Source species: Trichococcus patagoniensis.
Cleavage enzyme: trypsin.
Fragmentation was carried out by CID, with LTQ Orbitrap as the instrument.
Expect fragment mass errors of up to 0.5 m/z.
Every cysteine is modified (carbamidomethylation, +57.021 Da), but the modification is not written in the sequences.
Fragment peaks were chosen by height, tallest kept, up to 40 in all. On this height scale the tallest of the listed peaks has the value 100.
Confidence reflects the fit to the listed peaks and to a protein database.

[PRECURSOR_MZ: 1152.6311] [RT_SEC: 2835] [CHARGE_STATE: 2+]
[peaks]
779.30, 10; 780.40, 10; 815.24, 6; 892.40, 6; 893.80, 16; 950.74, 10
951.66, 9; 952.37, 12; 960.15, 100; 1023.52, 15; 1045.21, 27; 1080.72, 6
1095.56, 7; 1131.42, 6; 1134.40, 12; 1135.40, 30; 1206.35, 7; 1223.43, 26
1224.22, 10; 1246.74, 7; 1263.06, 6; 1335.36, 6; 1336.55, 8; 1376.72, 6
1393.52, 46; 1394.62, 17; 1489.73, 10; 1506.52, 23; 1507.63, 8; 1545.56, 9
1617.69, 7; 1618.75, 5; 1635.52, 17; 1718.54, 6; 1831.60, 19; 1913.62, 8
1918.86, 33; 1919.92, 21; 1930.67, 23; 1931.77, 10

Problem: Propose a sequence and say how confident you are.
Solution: NTGLPWELGLAEAHQTLVLNK (prob. 99%)

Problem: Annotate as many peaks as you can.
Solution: 960.15: y17^2; 1393.52: y13; 1918.86: y17; 1135.40: b11-NH3 or y10-NH3; 1045.21: y19^2; 1223.43: y11; 1506.52: y14; 1930.67: b18; 1919.92: y17 M+1; 1831.60: b17; 1635.52: y15; 1394.62: y13 M+1; 1023.52: y9; 952.37: y8; 1134.40: b11-H2O or y10-H2O; 1489.73: b14 or y14-NH3; 1931.77: b18 M+1; 1913.62: b18-NH3; 1507.63: y14 M+1; 1336.55: y12; 1206.35: y11-NH3; 1095.56: y20^2; 1335.36: b13-NH3; 815.24: y7; 1376.72: y13-NH3; 1718.54: b16

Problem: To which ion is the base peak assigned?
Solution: You are looking at y17^2 at m/z 960.15, which corresponds to the last 17 residues (PWELGLAEAHQTLVLNK), charge 2+.